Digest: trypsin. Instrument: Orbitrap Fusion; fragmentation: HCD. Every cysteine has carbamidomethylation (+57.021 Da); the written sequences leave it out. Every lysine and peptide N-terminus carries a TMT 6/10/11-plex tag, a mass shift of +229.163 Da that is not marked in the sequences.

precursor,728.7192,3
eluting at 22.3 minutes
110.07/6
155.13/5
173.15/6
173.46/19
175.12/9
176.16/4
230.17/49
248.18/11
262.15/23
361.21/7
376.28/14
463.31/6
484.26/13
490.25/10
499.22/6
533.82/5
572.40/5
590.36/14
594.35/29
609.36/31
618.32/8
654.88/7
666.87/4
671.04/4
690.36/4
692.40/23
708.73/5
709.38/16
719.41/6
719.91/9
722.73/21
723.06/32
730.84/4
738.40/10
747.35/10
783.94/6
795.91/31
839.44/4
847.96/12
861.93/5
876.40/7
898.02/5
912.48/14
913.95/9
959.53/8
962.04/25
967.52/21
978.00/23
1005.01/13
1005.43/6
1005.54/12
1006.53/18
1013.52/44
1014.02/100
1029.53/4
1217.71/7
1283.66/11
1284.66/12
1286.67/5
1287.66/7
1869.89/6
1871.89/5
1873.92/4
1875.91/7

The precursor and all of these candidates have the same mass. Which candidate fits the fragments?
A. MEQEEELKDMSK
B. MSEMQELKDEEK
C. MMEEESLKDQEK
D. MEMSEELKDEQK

The answer is MEQEEELKDMSK, option A. Counting the matched b and y ions gives 19 for A, 3 for B, 3 for C and 5 for D.

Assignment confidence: confident, 99%
Assignments:
y1	376.28
y2	463.31
y3	594.35
y4	709.38
y5++	533.82
y6++	590.36
y7++	654.88
y8++	719.41
y9++	783.94
y10++	847.96
y11++	912.48
b1	361.21
b2	490.25
b3	618.32
b4	747.35
b5	876.40
b6	1005.43
b8++	738.40
b9++	795.91
y10-NH3++	839.44
prec-H2O+++	722.73
whole tag	230.17
y8++ isotope	719.91
prec-H2O+++ isotope	723.06